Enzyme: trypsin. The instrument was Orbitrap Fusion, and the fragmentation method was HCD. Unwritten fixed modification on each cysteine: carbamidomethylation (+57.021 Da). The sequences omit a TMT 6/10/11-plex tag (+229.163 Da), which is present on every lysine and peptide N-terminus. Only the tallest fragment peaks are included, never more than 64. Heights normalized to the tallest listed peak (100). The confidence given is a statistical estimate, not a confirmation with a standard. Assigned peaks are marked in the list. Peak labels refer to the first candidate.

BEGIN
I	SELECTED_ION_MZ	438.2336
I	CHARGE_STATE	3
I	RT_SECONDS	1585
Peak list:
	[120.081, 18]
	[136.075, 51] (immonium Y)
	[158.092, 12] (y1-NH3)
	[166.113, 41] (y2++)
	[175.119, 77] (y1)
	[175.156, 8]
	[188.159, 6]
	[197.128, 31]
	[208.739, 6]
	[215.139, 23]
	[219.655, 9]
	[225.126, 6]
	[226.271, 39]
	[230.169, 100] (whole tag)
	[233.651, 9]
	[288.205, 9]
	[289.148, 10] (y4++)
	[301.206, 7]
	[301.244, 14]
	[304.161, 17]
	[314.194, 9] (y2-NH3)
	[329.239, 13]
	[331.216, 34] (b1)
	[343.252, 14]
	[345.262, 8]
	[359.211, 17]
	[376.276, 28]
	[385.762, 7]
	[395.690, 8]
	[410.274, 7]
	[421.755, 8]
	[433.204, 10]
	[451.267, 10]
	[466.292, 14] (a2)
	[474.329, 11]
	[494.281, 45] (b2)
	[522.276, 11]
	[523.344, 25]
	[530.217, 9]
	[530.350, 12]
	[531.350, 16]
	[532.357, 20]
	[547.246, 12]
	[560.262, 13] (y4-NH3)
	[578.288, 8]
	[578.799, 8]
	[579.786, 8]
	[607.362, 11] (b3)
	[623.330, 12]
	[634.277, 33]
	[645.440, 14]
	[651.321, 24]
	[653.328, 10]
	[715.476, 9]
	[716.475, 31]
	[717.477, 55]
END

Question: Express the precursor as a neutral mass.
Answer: Mass (neutral) 1311.679 Da, computed as (m/z − 1.00728) × 3.

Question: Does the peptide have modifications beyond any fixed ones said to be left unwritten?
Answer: No modifications to list.

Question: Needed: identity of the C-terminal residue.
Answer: Arginine, symbol R.

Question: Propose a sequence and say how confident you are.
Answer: TYLEMDRR
Posterior probability: 0.98

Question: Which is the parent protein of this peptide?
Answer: WD repeat-containing protein 35 (WDR35, Q9P2L0), residues 760 to 767.

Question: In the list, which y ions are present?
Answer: y1, y2 and y4.

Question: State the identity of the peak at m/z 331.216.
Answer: m/z 331.216 is b1: the first residue (T), charge 1+.

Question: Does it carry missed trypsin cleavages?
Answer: n = 1; after R7.